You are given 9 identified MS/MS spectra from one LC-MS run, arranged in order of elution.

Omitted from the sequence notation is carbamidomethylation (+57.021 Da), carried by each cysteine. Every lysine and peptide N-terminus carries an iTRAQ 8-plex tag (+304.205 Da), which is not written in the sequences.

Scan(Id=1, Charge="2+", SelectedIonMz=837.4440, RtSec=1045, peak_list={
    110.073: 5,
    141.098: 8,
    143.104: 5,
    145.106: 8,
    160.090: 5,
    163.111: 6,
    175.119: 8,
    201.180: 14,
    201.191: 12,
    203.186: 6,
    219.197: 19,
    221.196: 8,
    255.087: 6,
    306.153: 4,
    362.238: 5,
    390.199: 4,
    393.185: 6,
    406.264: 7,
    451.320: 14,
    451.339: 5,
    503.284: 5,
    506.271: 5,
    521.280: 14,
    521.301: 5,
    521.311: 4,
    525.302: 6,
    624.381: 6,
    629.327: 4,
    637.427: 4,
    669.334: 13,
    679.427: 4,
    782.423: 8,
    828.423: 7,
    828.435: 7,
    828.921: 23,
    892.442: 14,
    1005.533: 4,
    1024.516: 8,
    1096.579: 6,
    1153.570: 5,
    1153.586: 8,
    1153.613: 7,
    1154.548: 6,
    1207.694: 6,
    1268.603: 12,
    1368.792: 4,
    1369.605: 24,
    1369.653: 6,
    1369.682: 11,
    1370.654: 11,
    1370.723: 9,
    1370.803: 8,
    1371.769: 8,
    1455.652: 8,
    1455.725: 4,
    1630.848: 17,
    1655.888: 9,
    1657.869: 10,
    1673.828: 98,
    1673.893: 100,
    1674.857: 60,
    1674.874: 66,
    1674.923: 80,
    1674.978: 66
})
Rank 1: TDEQNIYISMR
Certainty: very likely, 90%
What each peak is: 175.119 -> y1, 393.185 -> y3, 406.264 -> b1, 503.284 -> b2-H2O, 506.271 -> y4, 521.280 -> b2, 669.334 -> y5, 782.423 -> y6, 828.423 -> p-H2O++, 828.921 -> p-NH3++, 892.442 -> b5, 1005.533 -> b6, 1024.516 -> y8, 1153.570 -> y9, 1268.603 -> y10

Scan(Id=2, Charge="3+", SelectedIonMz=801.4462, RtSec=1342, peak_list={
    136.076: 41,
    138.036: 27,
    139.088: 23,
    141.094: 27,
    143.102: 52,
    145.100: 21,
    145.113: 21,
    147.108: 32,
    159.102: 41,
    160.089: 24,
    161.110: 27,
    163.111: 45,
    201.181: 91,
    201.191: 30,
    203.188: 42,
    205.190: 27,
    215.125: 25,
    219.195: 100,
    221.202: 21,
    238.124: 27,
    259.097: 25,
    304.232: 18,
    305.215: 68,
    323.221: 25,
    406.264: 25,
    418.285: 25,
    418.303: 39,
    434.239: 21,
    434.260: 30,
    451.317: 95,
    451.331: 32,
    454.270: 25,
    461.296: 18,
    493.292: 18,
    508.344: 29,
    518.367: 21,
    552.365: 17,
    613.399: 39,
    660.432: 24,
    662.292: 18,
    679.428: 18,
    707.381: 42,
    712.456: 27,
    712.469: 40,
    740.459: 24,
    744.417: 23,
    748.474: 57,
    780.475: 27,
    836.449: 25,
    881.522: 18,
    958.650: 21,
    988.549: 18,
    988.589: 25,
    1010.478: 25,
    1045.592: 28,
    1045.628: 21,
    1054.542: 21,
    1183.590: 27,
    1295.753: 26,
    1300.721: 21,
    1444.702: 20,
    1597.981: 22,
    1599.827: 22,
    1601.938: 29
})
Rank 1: STVDESSFTGEPLPVTK
Certainty: very likely, 90%
What each peak is: 451.317 -> y1, 493.292 -> b2, 552.365 -> y2, 707.381 -> b4, 748.474 -> y4, 1010.478 -> b7, 1444.702 -> b11

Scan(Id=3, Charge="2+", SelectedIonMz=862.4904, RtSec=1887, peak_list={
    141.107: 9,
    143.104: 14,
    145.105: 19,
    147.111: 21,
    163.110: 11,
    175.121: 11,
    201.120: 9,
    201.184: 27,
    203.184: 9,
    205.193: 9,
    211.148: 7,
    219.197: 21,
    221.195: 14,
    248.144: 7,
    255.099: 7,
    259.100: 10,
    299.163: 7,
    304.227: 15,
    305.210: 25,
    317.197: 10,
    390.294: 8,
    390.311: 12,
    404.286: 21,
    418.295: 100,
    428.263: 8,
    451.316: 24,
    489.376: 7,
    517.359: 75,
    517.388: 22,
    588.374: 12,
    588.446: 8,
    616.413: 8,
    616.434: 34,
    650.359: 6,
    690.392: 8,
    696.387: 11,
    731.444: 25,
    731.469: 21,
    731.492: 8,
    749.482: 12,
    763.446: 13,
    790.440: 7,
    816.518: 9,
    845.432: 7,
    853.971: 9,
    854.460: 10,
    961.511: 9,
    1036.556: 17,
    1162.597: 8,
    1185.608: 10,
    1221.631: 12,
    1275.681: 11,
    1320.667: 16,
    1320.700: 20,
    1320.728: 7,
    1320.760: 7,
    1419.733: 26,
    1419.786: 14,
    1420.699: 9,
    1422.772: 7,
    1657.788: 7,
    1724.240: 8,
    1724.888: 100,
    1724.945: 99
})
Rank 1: VVGQSADLFSLQR
Certainty: very likely, 90%
What each peak is: 175.121 -> y1, 404.286 -> b1, 650.359 -> y5, 763.446 -> y6, 853.971 -> p-NH3++, 961.511 -> b7, 1036.556 -> y9, 1221.631 -> y11, 1320.700 -> y12

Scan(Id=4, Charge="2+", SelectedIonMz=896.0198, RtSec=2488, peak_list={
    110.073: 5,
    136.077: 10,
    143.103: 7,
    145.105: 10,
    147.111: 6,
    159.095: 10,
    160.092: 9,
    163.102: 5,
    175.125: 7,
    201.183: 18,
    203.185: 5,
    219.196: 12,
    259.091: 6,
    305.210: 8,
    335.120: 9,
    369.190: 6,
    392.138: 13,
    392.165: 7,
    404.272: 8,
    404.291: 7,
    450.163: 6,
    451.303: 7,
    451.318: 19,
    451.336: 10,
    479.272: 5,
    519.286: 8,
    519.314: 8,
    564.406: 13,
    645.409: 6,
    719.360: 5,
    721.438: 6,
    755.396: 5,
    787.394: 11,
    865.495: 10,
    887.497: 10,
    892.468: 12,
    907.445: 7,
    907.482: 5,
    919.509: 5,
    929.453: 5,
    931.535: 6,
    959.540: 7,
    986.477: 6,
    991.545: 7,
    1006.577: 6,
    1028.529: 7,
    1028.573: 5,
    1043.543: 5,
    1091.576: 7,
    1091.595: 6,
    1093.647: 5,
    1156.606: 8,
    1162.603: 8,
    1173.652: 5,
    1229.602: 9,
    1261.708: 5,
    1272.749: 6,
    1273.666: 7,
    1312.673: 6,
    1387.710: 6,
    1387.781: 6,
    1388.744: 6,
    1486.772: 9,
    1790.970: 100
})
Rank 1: VDVQNVIETLGSGR
Certainty: very likely, 90%
What each peak is: 305.210 -> tag ion, 404.272 -> b1, 519.314 -> b2, 719.360 -> y7, 887.497 -> p-NH3++, 931.535 -> y9, 959.540 -> b6, 1028.529 -> y10-NH3, 1156.606 -> y11-NH3, 1387.710 -> y13, 1790.970 -> p

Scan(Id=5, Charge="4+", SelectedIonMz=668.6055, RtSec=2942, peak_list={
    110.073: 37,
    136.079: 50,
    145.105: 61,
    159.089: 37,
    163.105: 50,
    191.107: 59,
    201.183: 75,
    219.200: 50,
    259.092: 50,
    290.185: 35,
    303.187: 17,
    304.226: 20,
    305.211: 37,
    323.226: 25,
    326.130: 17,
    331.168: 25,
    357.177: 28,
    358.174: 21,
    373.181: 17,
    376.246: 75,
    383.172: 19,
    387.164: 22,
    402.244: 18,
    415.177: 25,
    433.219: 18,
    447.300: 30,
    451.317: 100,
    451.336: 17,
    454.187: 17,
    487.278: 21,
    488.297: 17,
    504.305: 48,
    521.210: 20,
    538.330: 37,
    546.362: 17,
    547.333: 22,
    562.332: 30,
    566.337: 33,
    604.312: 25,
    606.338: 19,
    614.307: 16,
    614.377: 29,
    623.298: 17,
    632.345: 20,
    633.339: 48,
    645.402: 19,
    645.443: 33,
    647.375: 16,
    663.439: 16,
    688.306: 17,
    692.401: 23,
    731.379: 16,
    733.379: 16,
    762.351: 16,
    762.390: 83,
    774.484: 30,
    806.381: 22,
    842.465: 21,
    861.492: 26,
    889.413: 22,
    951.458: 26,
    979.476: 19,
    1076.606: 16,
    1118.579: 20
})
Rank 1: AAGEEVQEVDIISAIEFDK
Certainty: very likely, 90%
What each peak is: 305.211 -> tag ion, 357.177 -> int(EVQ), 376.246 -> b1, 415.177 -> int(GEEV), 451.317 -> y1, 504.305 -> b3, 566.337 -> y2, 633.339 -> b4, 762.390 -> b5, 842.465 -> y4, 1118.579 -> b8

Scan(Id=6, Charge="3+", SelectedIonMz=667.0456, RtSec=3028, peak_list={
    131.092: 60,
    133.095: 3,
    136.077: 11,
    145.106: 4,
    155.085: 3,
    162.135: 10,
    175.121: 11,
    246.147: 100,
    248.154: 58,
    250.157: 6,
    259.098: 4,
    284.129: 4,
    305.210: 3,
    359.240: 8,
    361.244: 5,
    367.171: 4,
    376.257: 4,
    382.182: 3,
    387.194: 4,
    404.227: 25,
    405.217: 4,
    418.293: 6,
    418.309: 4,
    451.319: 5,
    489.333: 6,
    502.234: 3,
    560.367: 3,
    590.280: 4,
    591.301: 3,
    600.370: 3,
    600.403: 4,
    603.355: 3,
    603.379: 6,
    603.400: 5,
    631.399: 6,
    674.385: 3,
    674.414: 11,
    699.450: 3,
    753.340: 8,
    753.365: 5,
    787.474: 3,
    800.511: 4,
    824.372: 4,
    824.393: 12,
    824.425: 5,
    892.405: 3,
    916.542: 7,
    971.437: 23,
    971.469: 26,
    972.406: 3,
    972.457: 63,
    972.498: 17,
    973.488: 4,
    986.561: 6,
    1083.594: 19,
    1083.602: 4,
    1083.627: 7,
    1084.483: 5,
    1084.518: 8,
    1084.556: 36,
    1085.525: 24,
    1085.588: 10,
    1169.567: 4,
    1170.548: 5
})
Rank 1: IANALEPGETVLQALR
Certainty: very likely, 90%
What each peak is: 175.121 -> y1, 305.210 -> tag ion, 359.240 -> y3, 418.293 -> b1, 489.333 -> b2, 603.379 -> b3, 674.414 -> b4, 699.450 -> y6, 800.511 -> y7, 916.542 -> b6, 986.561 -> y9, 1083.627 -> y10

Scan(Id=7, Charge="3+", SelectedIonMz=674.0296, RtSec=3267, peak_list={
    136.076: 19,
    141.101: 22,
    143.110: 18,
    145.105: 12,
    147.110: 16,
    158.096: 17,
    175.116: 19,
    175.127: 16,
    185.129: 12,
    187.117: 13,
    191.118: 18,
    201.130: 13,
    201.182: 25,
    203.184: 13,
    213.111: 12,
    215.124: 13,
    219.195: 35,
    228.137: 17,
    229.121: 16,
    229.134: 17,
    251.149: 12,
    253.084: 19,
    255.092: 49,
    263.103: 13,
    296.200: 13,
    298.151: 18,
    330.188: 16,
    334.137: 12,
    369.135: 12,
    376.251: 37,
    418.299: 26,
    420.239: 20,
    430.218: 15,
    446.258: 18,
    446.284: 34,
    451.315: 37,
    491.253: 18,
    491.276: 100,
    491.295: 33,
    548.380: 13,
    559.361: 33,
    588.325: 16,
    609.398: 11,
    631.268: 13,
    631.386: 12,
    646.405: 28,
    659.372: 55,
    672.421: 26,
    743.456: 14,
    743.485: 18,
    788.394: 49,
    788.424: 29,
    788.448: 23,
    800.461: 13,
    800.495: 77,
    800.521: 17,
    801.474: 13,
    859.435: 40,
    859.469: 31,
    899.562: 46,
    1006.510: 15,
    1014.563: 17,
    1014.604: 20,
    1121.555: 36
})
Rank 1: ADPAEAFDVGAILSIAR
Certainty: near certain, 99%
What each peak is: 175.116 -> y1, 215.124 -> y4-NH3++, 229.134 -> y2-NH3, 334.137 -> int(AFD), 376.251 -> b1, 491.276 -> b2, 559.361 -> y5, 588.325 -> b3, 631.268 -> int(PAEAFD), 659.372 -> b4, 743.485 -> y7, 788.424 -> b5, 800.495 -> y8, 859.435 -> b6, 899.562 -> y9, 1006.510 -> b7, 1014.604 -> y10, 1121.555 -> b8

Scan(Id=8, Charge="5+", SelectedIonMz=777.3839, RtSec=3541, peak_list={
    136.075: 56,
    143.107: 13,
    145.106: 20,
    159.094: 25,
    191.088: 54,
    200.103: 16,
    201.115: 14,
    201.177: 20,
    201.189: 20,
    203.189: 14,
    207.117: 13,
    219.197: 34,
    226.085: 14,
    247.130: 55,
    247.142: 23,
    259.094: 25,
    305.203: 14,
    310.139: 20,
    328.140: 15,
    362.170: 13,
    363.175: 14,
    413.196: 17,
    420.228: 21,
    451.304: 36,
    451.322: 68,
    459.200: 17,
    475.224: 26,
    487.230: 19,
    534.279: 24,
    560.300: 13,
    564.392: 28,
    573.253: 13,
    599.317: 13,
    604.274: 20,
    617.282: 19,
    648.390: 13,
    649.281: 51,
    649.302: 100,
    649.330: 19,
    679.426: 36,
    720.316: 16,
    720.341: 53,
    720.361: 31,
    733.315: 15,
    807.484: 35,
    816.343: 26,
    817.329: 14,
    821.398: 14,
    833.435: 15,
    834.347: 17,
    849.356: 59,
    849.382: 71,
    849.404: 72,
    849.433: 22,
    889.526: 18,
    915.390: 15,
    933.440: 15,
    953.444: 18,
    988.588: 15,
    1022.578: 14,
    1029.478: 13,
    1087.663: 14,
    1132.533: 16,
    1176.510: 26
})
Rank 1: DNDAEPTEFEETVAQYVFDLENTNQDLK
Certainty: very likely, 90%
What each peak is: 136.075 -> immonium Y, 362.170 -> int(VFD), 420.228 -> b1, 451.322 -> y1, 534.279 -> b2, 560.300 -> y7-NH3++, 564.392 -> y2, 649.302 -> b3, 679.426 -> y3, 720.341 -> b4, 807.484 -> y4, 849.382 -> b5, 1022.578 -> y6, 1029.478 -> b7-H2O, 1176.510 -> b8

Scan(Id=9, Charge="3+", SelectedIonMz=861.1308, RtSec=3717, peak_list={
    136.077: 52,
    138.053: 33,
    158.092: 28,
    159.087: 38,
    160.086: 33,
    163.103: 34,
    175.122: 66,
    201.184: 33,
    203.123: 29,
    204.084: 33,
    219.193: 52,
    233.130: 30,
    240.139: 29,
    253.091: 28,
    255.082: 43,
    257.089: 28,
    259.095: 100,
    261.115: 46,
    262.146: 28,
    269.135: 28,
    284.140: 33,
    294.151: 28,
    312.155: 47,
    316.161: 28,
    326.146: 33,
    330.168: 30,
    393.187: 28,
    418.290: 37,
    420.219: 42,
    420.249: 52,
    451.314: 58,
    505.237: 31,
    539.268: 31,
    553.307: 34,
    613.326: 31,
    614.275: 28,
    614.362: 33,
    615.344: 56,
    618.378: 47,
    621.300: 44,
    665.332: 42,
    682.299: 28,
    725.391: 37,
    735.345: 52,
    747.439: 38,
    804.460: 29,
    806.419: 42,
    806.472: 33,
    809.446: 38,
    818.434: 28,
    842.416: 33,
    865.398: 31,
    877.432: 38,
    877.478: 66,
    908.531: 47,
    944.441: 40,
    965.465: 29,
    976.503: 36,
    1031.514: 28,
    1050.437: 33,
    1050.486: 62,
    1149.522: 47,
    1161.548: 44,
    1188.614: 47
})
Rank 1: ALEMGAVETLIVWENLDMSR
Certainty: very likely, 90%
What each peak is: 158.092 -> y1-NH3, 175.122 -> y1, 393.187 -> y3, 618.378 -> b3, 621.300 -> y5, 735.345 -> y6, 877.478 -> b6, 1050.486 -> y8, 1149.522 -> y9, 1188.614 -> b9-H2O

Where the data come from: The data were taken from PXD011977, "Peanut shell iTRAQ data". Organism of origin: Arachis hypogaea. Recorded for this sample: run type: fraction series; material: shell; extract: high-pH reversed-phase peptide fraction; itraq channels: mixed treatment conditions. Digestion enzyme: trypsin. Spectrometer: TripleTOF 5600.